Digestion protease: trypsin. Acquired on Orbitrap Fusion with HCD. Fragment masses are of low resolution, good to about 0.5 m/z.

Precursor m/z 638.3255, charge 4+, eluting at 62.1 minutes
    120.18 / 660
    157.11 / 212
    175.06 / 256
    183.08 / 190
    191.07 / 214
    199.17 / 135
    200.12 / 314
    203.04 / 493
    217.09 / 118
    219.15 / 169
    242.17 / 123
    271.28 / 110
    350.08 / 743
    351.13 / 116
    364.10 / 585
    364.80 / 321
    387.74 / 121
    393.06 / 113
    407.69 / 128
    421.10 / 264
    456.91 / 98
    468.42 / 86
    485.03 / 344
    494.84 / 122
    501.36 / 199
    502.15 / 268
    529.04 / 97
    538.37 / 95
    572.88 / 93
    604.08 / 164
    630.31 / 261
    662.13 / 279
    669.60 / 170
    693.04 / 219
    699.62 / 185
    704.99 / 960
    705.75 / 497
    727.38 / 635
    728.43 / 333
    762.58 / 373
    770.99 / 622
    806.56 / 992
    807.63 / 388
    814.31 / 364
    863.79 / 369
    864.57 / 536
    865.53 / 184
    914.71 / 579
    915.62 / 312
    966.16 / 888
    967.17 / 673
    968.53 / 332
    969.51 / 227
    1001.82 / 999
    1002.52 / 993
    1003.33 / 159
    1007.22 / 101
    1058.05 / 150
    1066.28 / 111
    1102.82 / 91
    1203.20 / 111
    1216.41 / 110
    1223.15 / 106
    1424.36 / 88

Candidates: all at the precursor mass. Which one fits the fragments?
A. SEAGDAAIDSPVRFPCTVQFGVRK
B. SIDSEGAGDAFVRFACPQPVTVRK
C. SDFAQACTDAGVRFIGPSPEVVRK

C
b and y ions matched: 2 for A, 6 for B and 21 for C.

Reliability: secure, 99%
Fragment matches: y19++ at 1001.82, y15++ at 806.56, y18++ at 966.16, b3 at 350.08, imm F at 120.18, y6 at 727.38, y14++ at 770.99, y6++ at 364.10, y17++ at 914.71, b2 at 203.04, y16++ at 863.79, y7 at 814.31, y6 13C at 728.43, y9 at 968.53, b13++ or y19-H2O+++ at 662.13, b4 at 421.10, y5 at 630.31, a2 at 175.06, y9 13C at 969.51, y12++ at 693.04, y4 at 501.36, y7++ at 407.69, b3 13C at 351.13, y23-H2O++ at 1223.15